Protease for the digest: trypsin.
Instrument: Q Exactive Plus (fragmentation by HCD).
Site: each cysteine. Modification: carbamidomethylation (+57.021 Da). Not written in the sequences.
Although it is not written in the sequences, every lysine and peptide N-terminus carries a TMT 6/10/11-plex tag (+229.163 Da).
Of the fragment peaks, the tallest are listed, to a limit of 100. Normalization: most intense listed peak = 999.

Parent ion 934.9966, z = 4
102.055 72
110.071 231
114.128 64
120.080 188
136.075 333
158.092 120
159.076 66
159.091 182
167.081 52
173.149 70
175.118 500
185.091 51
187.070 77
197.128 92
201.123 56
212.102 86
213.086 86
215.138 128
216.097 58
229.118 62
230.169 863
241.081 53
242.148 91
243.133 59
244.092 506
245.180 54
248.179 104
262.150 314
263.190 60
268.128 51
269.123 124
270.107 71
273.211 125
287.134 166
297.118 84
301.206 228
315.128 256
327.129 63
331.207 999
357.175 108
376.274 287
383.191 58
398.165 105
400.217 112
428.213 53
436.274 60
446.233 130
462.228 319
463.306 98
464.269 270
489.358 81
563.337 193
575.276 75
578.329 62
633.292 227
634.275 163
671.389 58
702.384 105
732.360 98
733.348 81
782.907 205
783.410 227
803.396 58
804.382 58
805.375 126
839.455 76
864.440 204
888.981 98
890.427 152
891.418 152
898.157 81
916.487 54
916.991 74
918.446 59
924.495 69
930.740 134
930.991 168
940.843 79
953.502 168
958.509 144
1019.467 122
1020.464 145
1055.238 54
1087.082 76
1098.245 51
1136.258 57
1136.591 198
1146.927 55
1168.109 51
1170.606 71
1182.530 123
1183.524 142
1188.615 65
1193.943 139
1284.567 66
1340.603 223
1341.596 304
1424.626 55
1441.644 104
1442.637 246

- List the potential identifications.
  AYVWDNNKDLVEWLEKQLTEEDGVR
Est. probability: 99%
Not ruled out: none in contention

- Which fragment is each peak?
  imm E: 102.055
imm Y: 136.075
y1-NH3: 158.092
imm W: 159.091
y1: 175.118
tag ion: 230.169
a1: 273.211
b1: 301.206
y3: 331.207
a2: 436.274
y4: 446.233
b2: 464.269
b3: 563.337
y5: 575.276
y10++: 702.384
b9++: 782.907
b9++ 13C: 783.410
b10++: 839.455
b5: 864.440
b11++: 888.981
y13++: 916.487
y13++ 13C: 916.991
y8: 918.446
prec-NH3++++: 930.740
prec-NH3++++ 13C: 930.991
b12++: 953.502
y20+++: 958.509
y16++: 1087.082
b22+++: 1136.258
b22+++ 13C: 1136.591

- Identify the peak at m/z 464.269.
  That peak, m/z 464.269, is b2: the first 2 residues (AY), charge 1+.

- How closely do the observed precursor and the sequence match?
  m/z (calc) = 935.0002; error = -3.8 ppm.

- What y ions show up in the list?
  y1, y3, y4, y5, y8, y10, y13, y16 and y20.

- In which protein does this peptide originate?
  Acetyl-CoA carboxylase 1 (Acaca, Q5SWU9), residues 2260 to 2284.